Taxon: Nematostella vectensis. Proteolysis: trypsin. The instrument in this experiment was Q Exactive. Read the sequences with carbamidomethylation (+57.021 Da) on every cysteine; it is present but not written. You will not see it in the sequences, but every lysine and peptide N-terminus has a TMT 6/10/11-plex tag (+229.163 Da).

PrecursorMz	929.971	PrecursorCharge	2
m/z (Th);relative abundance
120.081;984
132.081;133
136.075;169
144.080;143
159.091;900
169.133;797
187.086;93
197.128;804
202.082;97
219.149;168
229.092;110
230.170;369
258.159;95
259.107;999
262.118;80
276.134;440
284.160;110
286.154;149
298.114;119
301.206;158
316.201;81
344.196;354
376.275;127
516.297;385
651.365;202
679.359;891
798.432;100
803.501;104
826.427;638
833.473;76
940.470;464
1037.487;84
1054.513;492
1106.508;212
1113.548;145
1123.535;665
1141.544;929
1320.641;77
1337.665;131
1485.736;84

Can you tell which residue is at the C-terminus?
The residue is alanine (A).

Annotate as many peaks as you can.
y2 at 276.134, b1 at 301.206, b3 at 516.297, b4 at 679.359, b5 at 826.427, b6 at 940.470, b7 at 1054.513, b8 at 1141.544, b10 at 1337.665, b7-NH3 at 1037.487, b8-H2O at 1123.535, b10-NH3 at 1320.641, a4 at 651.365, a5 at 798.432, a8 at 1113.548, int PV-CO at 169.133, int PV at 197.128, int NS at 202.082, int NN at 229.092, int VW-CO at 258.159, int FN at 262.118, int SPV at 284.160, int VW at 286.154, int PVF at 344.196, imm(F) at 120.081, imm(Y) at 136.075, imm(W) at 159.091, intact tag at 230.170

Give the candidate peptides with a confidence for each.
{"ATNYFNNSPVFVWA": "near certain, 99%"}

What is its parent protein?
Uncharacterized protein (NEMVEDRAFT_v1g222660, A7T5M4), residues 454 to 467 (other genes whose proteins hold it: 1).

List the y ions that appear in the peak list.
y2.

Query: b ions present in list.
b1, b3, b4, b5, b6, b7, b8 and b10.